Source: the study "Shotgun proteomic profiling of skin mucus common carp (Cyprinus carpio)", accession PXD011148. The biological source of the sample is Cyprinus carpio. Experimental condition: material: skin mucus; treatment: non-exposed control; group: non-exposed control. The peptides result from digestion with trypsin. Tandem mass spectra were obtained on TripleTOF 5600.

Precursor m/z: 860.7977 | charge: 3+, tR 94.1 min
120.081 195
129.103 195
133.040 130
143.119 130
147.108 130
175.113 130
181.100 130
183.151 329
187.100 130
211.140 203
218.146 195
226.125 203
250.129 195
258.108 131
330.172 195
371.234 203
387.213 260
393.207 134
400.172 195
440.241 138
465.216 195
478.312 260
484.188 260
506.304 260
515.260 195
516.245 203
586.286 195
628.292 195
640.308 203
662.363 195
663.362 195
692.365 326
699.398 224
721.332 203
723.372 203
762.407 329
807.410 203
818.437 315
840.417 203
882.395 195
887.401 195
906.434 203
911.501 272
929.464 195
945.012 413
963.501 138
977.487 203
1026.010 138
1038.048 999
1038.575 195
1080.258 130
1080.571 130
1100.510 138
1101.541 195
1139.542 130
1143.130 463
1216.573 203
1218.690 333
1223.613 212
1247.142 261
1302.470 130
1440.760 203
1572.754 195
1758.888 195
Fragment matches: 218.146 = y2, 1218.690 = y11, 945.012 = y17++, 1038.048 = y18++, 1143.130 = y20++, 393.207 = b4, 506.304 = b5, 692.365 = b6, 807.410 = b7, 129.103 = y1-H2O, 640.308 = int(PIWDQ), 120.081 = Imm-F
Suggested sequence: (-17.03)-QLAPIWDQLGEKFKDNANIVVAK - 90%
PTMs: cyclisation to pyroglutamate on the N-terminus; Molecular formula: C119H186N30O34; Precursor mass error: -1.4 ppm; Cleavages seen: 7 of 22; Observed mass: 2579.371 Da; Residues whose order the peaks leave open: Q1-A3, Q8-K12, F13-V21, A22-K23